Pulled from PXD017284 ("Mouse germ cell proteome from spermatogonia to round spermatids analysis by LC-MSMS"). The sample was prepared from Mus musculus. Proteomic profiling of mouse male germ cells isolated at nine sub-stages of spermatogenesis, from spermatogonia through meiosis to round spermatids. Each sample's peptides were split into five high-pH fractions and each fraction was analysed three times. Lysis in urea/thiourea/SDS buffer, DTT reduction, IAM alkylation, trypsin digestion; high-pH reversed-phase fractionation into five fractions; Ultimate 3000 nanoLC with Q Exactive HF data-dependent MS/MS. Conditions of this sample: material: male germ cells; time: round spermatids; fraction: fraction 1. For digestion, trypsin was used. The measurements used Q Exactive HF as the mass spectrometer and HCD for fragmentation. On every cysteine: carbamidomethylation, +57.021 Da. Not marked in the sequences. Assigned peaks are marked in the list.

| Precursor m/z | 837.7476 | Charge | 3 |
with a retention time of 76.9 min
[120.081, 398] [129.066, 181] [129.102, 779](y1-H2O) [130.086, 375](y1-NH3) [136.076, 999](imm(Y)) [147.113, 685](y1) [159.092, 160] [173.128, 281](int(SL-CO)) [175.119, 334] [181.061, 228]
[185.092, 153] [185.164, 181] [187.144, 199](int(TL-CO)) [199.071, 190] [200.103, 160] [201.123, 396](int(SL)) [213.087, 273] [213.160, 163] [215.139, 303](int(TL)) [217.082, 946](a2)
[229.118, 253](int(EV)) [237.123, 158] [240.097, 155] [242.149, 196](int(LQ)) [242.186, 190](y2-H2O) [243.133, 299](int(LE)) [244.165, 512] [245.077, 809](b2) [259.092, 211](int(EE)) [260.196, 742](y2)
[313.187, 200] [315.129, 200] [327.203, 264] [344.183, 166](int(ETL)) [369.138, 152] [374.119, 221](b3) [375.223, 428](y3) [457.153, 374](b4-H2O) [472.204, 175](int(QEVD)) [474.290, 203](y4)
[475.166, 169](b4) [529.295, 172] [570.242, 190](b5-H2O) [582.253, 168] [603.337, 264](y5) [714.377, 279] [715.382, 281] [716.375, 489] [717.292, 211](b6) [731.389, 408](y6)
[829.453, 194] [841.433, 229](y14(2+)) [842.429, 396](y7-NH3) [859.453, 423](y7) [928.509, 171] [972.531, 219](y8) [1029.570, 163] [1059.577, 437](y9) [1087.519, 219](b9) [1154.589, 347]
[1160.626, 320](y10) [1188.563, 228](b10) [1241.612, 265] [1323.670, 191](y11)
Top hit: DEETLELKETYTSLQQEVDIK
Estimated probability: 0.99
Chemical formula: C108H175N25O43 | Calculated monoisotopic mass: 2510.2276 Da | Error: -2.6 ppm | Share of listed intensity explained: 67% | Protein match: Kinesin-like protein KIF3B (Kif3b, Q61771) | Position in protein: 517-537 | Order taken from the database: D1-E2, L5-E6, K8-E9